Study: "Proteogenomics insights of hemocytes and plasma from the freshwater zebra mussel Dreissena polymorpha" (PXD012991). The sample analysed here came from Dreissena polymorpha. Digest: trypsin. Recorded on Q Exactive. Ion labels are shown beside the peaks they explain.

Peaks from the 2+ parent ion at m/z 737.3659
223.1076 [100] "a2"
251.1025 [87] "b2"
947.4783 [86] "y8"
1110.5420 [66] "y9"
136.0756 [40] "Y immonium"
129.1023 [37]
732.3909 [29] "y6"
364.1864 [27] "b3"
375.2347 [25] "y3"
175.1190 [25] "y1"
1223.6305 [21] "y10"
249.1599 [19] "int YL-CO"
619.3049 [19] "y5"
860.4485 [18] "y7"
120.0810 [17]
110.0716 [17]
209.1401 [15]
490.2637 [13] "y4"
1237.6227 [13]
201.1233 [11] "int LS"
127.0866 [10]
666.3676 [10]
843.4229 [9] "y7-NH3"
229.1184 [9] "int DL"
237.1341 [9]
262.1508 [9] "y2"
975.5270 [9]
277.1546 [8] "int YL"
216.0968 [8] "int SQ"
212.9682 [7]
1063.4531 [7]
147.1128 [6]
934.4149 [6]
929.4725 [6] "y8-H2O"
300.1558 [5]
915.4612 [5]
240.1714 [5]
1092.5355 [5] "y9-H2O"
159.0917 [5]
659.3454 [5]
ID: SYLYSQLEDLSR - firm
Modifications: none; Theoretical neutral mass: 1472.7147 Da; Bond coverage: 10 of 11; From protein: Luciferin 4-monooxygenase (DPMN_095851, A0A9D4L8N8); Precursor neutral mass: 1472.717 Da; Stretches of unproven order: S1-Y2